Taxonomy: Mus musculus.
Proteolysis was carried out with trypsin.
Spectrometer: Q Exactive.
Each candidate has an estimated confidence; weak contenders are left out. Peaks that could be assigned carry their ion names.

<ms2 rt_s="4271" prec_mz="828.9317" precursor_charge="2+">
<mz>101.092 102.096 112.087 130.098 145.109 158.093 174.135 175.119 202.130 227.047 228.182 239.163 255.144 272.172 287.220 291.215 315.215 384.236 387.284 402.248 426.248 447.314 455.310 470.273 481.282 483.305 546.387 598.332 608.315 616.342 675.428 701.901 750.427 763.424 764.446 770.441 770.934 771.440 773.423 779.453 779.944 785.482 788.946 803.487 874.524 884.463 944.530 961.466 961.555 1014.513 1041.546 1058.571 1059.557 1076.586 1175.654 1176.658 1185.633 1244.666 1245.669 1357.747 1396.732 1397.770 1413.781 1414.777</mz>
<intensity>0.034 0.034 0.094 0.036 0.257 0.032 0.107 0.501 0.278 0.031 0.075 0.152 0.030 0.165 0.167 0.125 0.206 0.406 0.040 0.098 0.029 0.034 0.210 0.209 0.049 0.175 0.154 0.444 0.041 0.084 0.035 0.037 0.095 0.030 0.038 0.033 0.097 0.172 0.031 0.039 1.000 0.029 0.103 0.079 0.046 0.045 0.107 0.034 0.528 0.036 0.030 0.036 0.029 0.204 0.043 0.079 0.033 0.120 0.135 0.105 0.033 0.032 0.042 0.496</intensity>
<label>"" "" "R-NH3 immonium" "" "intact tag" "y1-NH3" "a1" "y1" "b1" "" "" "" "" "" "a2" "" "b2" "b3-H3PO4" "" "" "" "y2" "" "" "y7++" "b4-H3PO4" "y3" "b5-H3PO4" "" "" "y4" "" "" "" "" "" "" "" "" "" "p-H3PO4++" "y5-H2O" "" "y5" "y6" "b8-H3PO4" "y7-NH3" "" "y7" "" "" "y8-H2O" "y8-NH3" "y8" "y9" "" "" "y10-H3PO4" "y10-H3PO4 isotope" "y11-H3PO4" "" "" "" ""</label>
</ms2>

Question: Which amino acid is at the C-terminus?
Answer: The residue is arginine (R).

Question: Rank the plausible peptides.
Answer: [iTRAQ4plex]-GLS[Phospho]VDSAQEVK[iTRAQ4plex]R (confident)

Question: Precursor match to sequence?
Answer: m/z calculated: 828.9316. Resulting error: +0.1 ppm.

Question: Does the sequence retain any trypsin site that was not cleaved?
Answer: n = 1; after K11.